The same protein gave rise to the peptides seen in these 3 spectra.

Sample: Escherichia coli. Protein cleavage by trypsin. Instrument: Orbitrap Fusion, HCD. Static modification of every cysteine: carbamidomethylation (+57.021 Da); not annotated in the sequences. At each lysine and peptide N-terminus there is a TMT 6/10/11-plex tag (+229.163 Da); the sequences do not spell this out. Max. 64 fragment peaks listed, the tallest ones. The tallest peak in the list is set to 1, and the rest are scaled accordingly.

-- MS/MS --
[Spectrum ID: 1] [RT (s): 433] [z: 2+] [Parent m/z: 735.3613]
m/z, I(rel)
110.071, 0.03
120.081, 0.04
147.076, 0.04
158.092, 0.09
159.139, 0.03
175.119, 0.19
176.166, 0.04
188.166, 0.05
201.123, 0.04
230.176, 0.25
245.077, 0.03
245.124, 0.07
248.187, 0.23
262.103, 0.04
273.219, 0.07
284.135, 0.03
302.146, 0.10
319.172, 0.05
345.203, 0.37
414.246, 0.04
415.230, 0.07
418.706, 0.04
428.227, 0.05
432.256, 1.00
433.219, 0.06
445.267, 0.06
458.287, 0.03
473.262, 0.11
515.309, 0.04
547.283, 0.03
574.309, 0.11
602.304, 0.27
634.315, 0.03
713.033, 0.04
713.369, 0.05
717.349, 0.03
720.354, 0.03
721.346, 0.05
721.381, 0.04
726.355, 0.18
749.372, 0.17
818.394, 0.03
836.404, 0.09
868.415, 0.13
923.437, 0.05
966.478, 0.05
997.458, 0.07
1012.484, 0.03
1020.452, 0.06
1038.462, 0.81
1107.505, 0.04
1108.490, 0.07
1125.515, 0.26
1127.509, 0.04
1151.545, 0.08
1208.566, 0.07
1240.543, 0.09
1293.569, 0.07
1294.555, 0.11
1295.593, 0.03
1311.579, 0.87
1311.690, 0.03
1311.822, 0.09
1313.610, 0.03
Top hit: DQEFSSDLGSR
ID confidence: 0.99
Alternatives: n/a
Fragment ions: F immonium (120.081), y1-NH3 (158.092), y1 (175.119), y2-NH3 (245.124), y3-NH3 (302.146), y3 (319.172), y4-H2O (414.246), y4-NH3 (415.230), y4 (432.256), b2 (473.262), y5 (547.283), a3 (574.309), b3 (602.304), y6 (634.315), y7 (721.346), precursor-H2O^2 (726.355), b4 (749.372), b5-H2O (818.394), b5 (836.404), y8 (868.415), b6 (923.437), y9 (997.458), b7-H2O (1020.452), b7 (1038.462), y10-H2O (1107.505), y10-NH3 (1108.490), y10 (1125.515), b8 (1151.545), b9 (1208.566), b10 (1295.593)

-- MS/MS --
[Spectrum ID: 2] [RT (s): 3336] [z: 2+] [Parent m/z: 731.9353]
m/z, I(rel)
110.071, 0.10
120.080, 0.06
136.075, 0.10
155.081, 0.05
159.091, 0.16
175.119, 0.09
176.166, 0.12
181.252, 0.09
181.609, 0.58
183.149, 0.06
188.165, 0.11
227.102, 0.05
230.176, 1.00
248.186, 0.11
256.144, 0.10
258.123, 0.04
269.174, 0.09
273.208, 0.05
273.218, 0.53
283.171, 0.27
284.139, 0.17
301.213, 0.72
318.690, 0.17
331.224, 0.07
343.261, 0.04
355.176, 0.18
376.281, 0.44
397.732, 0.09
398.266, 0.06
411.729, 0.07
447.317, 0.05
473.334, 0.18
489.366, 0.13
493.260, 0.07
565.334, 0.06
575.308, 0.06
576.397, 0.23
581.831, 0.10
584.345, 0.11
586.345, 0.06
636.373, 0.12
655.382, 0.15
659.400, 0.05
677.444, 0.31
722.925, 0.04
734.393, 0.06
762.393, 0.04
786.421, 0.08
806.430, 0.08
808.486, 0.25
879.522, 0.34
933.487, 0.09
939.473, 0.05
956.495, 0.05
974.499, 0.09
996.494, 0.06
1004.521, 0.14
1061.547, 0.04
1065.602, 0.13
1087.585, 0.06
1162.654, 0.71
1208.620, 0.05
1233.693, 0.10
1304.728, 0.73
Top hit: APWAMTSLK
ID confidence: 0.99
Alternatives: n/a
Fragment ions: W immonium (159.091), a1 (273.218), b1 (301.213), y1 (376.281), b2 (398.266), y2 (489.366), y3 (576.397), y8^2 (581.831), b3 (584.345), b4 (655.382), y4 (677.444), precursor-H2O^2 (722.925), b5 (786.421), y5 (808.486), y6 (879.522), b7-H2O (956.495), b7 (974.499), y7 (1065.602), b8 (1087.585), y8 (1162.654)

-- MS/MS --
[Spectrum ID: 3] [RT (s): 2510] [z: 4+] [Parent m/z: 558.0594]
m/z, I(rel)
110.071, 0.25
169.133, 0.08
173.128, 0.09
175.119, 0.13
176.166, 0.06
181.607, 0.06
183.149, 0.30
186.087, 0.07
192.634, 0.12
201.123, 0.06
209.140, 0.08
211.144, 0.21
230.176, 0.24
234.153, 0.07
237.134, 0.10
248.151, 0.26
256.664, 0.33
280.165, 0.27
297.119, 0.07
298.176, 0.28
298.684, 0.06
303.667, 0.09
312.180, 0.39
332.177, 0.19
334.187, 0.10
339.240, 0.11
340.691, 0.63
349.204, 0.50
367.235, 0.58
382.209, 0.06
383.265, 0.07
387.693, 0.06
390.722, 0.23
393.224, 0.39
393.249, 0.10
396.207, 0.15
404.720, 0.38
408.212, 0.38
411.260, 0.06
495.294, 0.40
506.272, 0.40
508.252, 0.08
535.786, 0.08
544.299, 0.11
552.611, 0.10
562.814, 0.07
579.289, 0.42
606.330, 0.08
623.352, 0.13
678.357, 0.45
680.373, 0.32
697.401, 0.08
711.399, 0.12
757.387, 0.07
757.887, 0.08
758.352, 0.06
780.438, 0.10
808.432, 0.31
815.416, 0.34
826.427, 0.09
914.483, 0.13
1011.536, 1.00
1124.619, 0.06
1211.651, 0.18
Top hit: HQQGQPLSLPVHVADAFR
ID confidence: 0.99
Alternatives: n/a
Fragment ions: H immonium (110.071), internal LS-CO (173.128), y1 (175.119), internal PL-CO (183.149), internal QG (186.087), internal LS (201.123), internal VH-CO (209.140), internal PL (211.144), internal VH (237.134), b2^2 (248.151), internal PLS-H2O (280.165), internal PLS (298.176), b3-NH3^2 (303.667), b3^2 (312.180), b4-NH3^2 (332.177), internal PVH (334.187), b4^2 (340.691), y3 (393.224), b5-NH3^2 (396.207), b5^2 (404.720), y7^2 (408.212), internal PLSL (411.260), y9^2 (506.272), y4 (508.252), b8-H2O^2 (544.299), y10^2 (562.814), y5 (579.289), y11^2 (606.330), b3 (623.352), y6 (678.357), b4 (680.373), y13^2 (711.399), b5 (808.432), y7 (815.416), y8 (914.483), y9 (1011.536), y10 (1124.619), y11 (1211.651)

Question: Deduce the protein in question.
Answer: Aminopeptidase N (pepN, P04825).

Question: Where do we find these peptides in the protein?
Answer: APWAMTSLK (223-231), DQEFSSDLGSR (327-337), HQQGQPLSLPVHVADAFR (583-600).

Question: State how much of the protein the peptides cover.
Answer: Covered residues: 38/870 (4%).